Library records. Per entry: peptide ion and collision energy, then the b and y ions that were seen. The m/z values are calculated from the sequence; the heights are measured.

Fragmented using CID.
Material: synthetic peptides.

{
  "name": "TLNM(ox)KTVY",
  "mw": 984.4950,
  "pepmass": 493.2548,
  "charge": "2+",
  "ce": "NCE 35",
  "MZ": [182.0812, 215.1390, 281.1496, 329.1819, 353.1836, 382.1973, 386.1889, 402.7178, 442.7310, 476.2173, 510.2922, 604.3123, 657.3276, 705.3600, 771.3705, 804.4284],
  "RelativeIntensity": [48, 23, 7, 3, 3, 2, 27, 22, 3, 20, 3, 3, 4, 12, 60, 100],
  "ann": ["y(1)", "b(2)", "y(2)", "b(3)", "b(6)^2", "y(3)", "y(6)^2", "b(7)^2", "y(7)^2", "b(4)", "y(4)", "b(5)", "y(5)", "b(6)", "y(6)", "b(7)"]
}

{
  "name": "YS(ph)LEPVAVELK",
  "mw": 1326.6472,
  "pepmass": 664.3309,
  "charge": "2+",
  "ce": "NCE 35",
  "MZ": [260.1969, 331.0690, 378.2367, 389.2395, 444.1530, 488.3079, 499.3000, 559.3450, 573.1956, 755.4662, 769.3168, 840.3539, 884.5088, 939.4223, 997.5928, 1068.4650, 1164.5912],
  "RelativeIntensity": [5, 5, 2, 16, 2, 12, 2, 13, 40, 100, 3, 4, 20, 7, 9, 3, 1],
  "ann": ["y(2)", "b(2)", "y(7)^2", "y(3)", "b(3)", "y(4)", "y(9)^2", "y(5)", "b(4)", "y(7)", "b(6)", "b(7)", "y(8)", "b(8)", "y(9)", "b(9)", "y(10)"]
}

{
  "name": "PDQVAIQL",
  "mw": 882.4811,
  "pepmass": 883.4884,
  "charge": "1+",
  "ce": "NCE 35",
  "MZ": [341.1456, 440.2140, 511.2511, 543.3501, 624.3351, 671.4086, 752.3937],
  "RelativeIntensity": [21, 15, 50, 4, 100, 3, 75],
  "ann": ["b(3)", "b(4)", "b(5)", "y(5)", "b(6)", "y(6)", "b(7)"]
}

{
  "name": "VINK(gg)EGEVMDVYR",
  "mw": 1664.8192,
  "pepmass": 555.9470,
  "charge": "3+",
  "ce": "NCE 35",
  "MZ": [175.1190, 213.1598, 327.2027, 338.1823, 342.1627, 391.6969, 437.2507, 442.7272, 484.7289, 492.2614, 569.3406, 615.2952, 664.8294, 670.3192, 683.3181, 698.3832, 727.3406, 755.4046, 782.3865, 783.8827, 884.4472, 968.4506, 983.5156],
  "RelativeIntensity": [2, 7, 3, 7, 8, 6, 17, 5, 4, 20, 2, 6, 4, 8, 33, 3, 100, 2, 7, 6, 8, 1, 5],
  "ann": ["y(1)", "b(2)", "b(3)", "y(2)", "y(5)^2", "y(6)^2", "y(3)", "b(7)^2", "y(8)^2", "b(8)^2", "b(4)", "b(10)^2", "b(11)^2", "y(10)^2", "y(5)", "b(5)", "y(11)^2", "b(6)", "y(6)", "y(12)^2", "b(7)", "y(8)", "b(8)"]
}

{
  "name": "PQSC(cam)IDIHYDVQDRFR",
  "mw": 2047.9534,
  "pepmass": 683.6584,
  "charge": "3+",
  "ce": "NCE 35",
  "MZ": [226.1186, 239.6479, 313.1506, 410.7249, 478.2885, 549.7700, 618.2994, 664.8006, 674.8415, 701.2923, 732.3549, 786.3434, 788.8970, 820.4424, 868.9123, 912.4283, 937.9282, 976.4576, 1229.5255],
  "RelativeIntensity": [4, 3, 2, 9, 3, 1, 3, 18, 23, 3, 6, 1, 5, 2, 6, 100, 1, 9, 2],
  "ann": ["b(2)", "y(3)^2", "b(3)", "y(6)^2", "y(3)", "y(8)^2", "y(9)^2", "b(11)^2", "y(10)^2", "b(6)", "y(11)^2", "b(13)^2", "y(12)^2", "y(6)", "y(13)^2", "y(14)^2", "b(15)^2", "y(15)^2", "b(10)"]
}

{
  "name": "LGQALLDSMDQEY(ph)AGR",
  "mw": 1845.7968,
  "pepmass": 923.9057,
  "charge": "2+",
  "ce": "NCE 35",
  "MZ": [299.1714, 303.1775, 370.2085, 483.2926, 546.2072, 568.7075, 596.3766, 626.2210, 675.2498, 682.7631, 711.4036, 739.3051, 774.8236, 798.4356, 803.3083, 838.8529, 867.3636, 918.3353, 929.4761, 1044.5031, 1049.3757, 1136.4078, 1172.5616, 1251.4348, 1301.6042, 1364.5188, 1477.6029, 1544.6339, 1548.6400, 1615.6710, 1672.6924],
  "RelativeIntensity": [5, 7, 7, 20, 22, 5, 21, 1, 13, 3, 23, 3, 4, 11, 5, 5, 7, 4, 2, 18, 27, 71, 9, 100, 11, 61, 18, 9, 8, 6, 2],
  "ann": ["b(3)", "y(3)", "b(4)", "b(5)", "y(4)", "y(9)^2", "b(6)", "y(10)^2", "y(5)", "y(11)^2", "b(7)", "y(12)^2", "y(13)^2", "b(8)", "y(6)", "y(14)^2", "y(15)^2", "y(7)", "b(9)", "b(10)", "y(8)", "y(9)", "b(11)", "y(10)", "b(12)", "y(11)", "y(12)", "b(13)", "y(13)", "b(14)", "b(15)"]
}